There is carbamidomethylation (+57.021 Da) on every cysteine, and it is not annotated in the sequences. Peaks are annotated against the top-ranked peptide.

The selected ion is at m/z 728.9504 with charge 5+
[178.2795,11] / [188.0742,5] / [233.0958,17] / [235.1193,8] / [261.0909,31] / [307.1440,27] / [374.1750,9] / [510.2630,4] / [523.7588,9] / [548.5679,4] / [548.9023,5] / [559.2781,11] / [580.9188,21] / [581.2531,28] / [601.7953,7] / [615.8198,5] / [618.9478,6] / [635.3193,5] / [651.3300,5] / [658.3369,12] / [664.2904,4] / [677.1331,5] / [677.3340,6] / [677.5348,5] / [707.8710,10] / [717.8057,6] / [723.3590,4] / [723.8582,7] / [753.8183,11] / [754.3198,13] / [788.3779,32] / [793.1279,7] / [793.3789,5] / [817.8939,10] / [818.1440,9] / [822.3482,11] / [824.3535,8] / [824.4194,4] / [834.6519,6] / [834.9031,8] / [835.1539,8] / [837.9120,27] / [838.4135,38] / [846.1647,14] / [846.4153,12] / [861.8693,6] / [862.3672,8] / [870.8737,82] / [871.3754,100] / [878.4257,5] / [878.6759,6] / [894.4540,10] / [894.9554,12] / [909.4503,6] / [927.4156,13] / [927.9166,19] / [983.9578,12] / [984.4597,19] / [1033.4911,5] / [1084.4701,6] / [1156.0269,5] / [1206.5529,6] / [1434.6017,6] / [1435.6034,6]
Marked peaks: y2 +CK = 307.1440; y12(2+) = 753.8183; y13(2+) +H = 822.3482; y13(3+) = 548.5679; y14(2+) +P = 870.8737; y14(3+) = 580.9188; y15(2+) +I = 927.4156; y16(2+) +I = 983.9578; y17(2+) +V = 1033.4911; b2 +ME = 261.0909; b3 +I = 374.1750; b8 = 909.4503; b9(2+) +H = 523.7588; b10(2+) +A = 559.2781; b11(2+) +L = 615.8198; b13(2+) +TD = 723.8582; b14(2+) +E = 788.3779; b15(2+) +V = 837.9120; b16(2+) +I = 894.4540; y14-H2O(2+) = 861.8693; y14-NH3(2+) = 862.3672; a2 = 233.0958; PH internal = 235.1193; y13(3+) isotope = 548.9023; y14(3+) isotope = 581.2531; y12(2+) isotope = 754.3198; b15(2+) isotope = 838.4135; y14(2+) isotope = 871.3754; b16(2+) isotope = 894.9554; y15(2+) isotope = 927.9166; y16(2+) isotope = 984.4597
Assignment: MEIVDHALHALTDEVIIPHSGWEREPNEDCK (good)
Modifications: only the fixed ones; Chemical formula: C157H242N44O52S2; Calculated mass: 3639.7086 Da; Error: +1.9 ppm; Intensity explained: 73%; Cleavages seen: 14 of 30; Measured neutral mass: 3639.716 Da

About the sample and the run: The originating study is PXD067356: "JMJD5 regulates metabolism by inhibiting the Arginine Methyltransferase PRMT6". The study covers Homo sapiens and Mus musculus. Sample conditions: genotype: JMJD5 wild type. Enzyme: trypsin. Which instrument and fragmentation? Orbitrap Fusion Lumos and HCD.